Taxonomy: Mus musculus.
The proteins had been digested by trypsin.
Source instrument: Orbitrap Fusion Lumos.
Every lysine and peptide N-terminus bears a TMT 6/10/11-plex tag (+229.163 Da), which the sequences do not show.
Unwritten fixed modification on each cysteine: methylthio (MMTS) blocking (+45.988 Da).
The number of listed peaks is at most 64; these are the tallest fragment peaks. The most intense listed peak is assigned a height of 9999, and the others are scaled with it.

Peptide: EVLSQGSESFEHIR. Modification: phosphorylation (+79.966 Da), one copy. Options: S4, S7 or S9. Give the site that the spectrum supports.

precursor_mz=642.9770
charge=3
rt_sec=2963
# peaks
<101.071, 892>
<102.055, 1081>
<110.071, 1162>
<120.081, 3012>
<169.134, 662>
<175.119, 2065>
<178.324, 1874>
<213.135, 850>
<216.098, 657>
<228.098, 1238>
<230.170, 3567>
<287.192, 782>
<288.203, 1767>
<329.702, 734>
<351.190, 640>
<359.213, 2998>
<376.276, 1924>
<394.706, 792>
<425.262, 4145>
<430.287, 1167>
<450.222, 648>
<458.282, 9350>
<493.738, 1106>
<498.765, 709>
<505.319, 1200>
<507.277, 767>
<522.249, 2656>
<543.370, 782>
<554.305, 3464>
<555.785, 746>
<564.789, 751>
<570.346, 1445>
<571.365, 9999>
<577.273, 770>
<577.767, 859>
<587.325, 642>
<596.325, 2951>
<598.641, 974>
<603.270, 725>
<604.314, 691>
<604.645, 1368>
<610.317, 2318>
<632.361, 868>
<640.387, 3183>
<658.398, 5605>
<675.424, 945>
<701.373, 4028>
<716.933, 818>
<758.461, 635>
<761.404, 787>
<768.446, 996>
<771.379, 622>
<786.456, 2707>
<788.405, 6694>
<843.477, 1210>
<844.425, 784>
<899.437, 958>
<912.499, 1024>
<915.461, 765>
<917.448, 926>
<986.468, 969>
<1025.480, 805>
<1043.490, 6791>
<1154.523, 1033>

The peptide is EVLSQGS[Phospho]ESFEHIR; the site is S7. ion(s): y6²⁺ at 394.706, y6 at 788.405 and y7 at 917.448 | fits: S7 | does not fit: S9. b4 at 658.398, b5 at 786.456 and b6 at 843.477 will fit S7 but will not fit S4.

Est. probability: 99%
What each peak is: 571.365 b3, 458.282 b2, 1043.490 y9-H3PO4, 788.405 y6, 658.398 b4, 425.262 y3, 701.373 y5, 230.170 whole tag, 554.305 y4, 640.387 b4-H2O, 120.081 imm(F), 359.213 b1, 786.456 b5, 522.249 y9-H3PO4²⁺, 610.317 precursor-H3PO4³⁺, 175.119 y1, 288.203 y2, 843.477 b6, 430.287 a2, 110.071 imm(H), 493.738 y8-H3PO4²⁺, 102.055 imm(E), 912.499 b7-H3PO4, 768.446 b5-H2O, 986.468 y8-H3PO4, 899.437 y7-H2O, 917.448 y7, 101.071 imm(Q), 213.135 y3²⁺, 394.706 y6²⁺, 543.370 a3, 216.098 internal SQ, 450.222 y7-H2O²⁺, 351.190 y5²⁺, 758.461 a5, 771.379 y6-NH3